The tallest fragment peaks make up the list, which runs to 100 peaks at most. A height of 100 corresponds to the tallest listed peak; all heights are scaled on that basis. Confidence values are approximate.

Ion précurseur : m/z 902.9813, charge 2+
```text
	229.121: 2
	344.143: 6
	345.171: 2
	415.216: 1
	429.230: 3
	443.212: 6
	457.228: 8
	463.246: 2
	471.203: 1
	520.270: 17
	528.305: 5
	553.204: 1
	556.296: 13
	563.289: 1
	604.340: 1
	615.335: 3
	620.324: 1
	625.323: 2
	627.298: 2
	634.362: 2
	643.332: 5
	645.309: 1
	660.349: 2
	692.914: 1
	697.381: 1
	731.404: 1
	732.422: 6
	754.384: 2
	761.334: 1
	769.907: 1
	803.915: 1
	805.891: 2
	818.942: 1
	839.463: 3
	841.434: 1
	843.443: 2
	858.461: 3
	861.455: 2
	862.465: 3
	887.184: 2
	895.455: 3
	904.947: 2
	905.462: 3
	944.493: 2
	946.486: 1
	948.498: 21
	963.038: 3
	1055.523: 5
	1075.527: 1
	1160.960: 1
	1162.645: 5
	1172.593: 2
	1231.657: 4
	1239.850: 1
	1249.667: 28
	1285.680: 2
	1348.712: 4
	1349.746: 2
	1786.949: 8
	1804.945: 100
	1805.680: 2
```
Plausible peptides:
1) LDDLVSK[hydroxyisobutyryl]SEVLGTQSK, probability 90%
Mods: hydroxyisobutyrylation on K7
Theoretical neutral mass: 1803.9466 Da
Cleavages seen: 11 of 15
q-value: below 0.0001
Taxon: Mus musculus
Stretches of unproven order: L1-D2, T13-K16
Assignments:
m/z 1804.945: p
m/z 1249.667: y11
m/z 948.498: y9
m/z 520.270: y5
m/z 556.296: b5
m/z 457.228: b4
m/z 344.143: b3
m/z 443.212: int(DDLV)
m/z 732.422: y7
m/z 643.332: b6
m/z 1162.645: y10
m/z 528.305: a5
m/z 1055.523: b9-H2O
m/z 1348.712: y12
m/z 1231.657: y11-H2O
m/z 429.230: a4
m/z 839.463: b7-H2O
m/z 615.335: y6-H2O
m/z 1285.680: b11
m/z 625.323: b6-H2O
m/z 463.246: y4
m/z 861.455: y8
m/z 345.171: y3-NH3
m/z 229.121: b2
m/z 843.443: y8-H2O
m/z 1172.593: b10
m/z 944.493: b8
m/z 415.216: int(DLVS)
m/z 731.404: y13^2+

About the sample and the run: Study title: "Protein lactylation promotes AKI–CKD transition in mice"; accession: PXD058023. The specimen is from Mus musculus. Recorded for this sample: material: kidney. Digestion: trypsin. Instrument for these spectra: timsTOF Pro. Multiply charged fragments may be listed at their singly charged m/z, since the data were charge-deconvoluted.